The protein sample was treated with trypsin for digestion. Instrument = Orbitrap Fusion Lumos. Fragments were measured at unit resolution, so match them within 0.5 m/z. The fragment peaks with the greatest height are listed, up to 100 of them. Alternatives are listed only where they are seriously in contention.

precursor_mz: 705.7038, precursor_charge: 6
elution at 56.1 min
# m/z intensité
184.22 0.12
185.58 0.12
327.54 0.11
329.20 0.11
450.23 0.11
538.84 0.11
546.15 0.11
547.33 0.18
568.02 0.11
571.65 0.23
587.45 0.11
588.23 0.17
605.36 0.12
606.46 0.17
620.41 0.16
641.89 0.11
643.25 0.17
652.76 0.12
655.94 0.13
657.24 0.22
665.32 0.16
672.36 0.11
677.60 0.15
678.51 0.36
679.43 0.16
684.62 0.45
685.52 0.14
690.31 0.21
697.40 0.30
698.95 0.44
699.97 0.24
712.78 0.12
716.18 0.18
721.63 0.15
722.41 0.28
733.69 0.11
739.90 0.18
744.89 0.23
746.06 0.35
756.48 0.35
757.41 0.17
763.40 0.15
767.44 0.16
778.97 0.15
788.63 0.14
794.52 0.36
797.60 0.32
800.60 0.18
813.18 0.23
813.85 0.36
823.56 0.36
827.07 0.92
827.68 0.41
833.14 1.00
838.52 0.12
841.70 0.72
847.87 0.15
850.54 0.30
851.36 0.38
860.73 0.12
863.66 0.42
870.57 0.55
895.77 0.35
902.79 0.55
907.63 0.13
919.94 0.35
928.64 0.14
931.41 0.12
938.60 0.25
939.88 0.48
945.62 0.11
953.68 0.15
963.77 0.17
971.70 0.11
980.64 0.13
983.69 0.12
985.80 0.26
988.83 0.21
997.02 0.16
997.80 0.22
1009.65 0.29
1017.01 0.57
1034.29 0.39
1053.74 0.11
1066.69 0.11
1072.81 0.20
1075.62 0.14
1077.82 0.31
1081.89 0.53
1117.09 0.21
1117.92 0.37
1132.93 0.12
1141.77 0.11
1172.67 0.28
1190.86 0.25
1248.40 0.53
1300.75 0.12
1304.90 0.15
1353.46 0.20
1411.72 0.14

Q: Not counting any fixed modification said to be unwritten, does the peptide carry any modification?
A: None to report.

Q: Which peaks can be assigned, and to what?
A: 546.15 is b4 | 643.25 is b5 | 721.63 is y19+++ | 722.41 is b6-H2O | 794.52 is y21+++ | 827.07 is y14++ | 863.66 is y7 | 870.57 is y23+++ | 895.77 is y15++ | 902.79 is y24+++ | 938.60 is b8 | 1017.01 is y18++ | 1034.29 is b19++ | 1075.62 is y9 | 1081.89 is y19++ | 1117.09 is y20++ | 1172.67 is y10 | 1190.86 is y21++ | 1248.40 is y22++ | 1300.75 is y11 | 1304.90 is y23++ | 1353.46 is y24++ | 1411.72 is b13

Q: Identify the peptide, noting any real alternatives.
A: YREPPPTPPGYVGIPIDFAEGVSHPVRKPPDYNVALQR - 99%

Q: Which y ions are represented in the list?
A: y7, y9, y10, y11, y14, y15, y18, y19, y20, y21, y22, y23 and y24.

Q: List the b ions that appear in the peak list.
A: b4, b5, b8, b13 and b19.

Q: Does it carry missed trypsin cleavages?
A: 2, namely after R2 and R27.

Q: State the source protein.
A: Rap guanine nucleotide exchange factor 2 (RAPGEF2, A0A6J0SL10), residues 1549 to 1586.